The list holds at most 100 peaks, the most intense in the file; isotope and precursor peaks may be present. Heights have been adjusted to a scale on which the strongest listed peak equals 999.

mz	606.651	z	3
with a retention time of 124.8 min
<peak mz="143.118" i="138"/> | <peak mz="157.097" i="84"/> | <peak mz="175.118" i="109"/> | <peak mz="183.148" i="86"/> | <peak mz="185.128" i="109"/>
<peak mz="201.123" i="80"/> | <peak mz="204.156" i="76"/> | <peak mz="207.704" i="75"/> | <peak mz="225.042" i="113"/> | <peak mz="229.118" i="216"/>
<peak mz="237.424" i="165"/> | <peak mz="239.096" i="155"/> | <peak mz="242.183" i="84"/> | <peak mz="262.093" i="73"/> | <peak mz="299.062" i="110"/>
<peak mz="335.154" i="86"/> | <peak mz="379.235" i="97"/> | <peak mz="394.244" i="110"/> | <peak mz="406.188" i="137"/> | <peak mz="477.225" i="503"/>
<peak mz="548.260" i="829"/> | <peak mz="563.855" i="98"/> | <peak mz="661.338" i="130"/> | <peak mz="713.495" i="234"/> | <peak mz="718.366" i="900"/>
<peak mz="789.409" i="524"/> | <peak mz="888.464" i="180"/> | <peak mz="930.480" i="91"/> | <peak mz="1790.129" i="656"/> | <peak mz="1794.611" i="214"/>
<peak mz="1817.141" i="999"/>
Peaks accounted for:
- y1, 175.118
- int. IA, 185.128
- a2, 201.123
- b2, 229.118
- y2, 335.154
- y3, 406.188
- y4, 477.225
- y5, 548.260
- y6, 661.338
- y7, 718.366
- y8, 789.409
- y9, 888.464
- b9, 930.480
Suggested sequence: LDLSTTEAVVAGIAAAC[+57.0215]R, 99%
PTMs: carbamidomethylation on C17; Chemical formula: C76H132N22O27S; Theoretical neutral mass: 1816.9353 Da; Intensity explained: 52%; Bond coverage: 10 of 17; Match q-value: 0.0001; From protein: Trifunctional purine biosynthetic protein adenosine-3 (Gart, A6JLG8); Residues: 543-560; Organism: Rattus norvegicus

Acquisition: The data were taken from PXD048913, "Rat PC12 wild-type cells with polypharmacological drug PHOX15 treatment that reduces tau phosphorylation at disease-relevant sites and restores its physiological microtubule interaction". Source species: Rattus norvegicus. Digest: trypsin. Spectra from Q Exactive.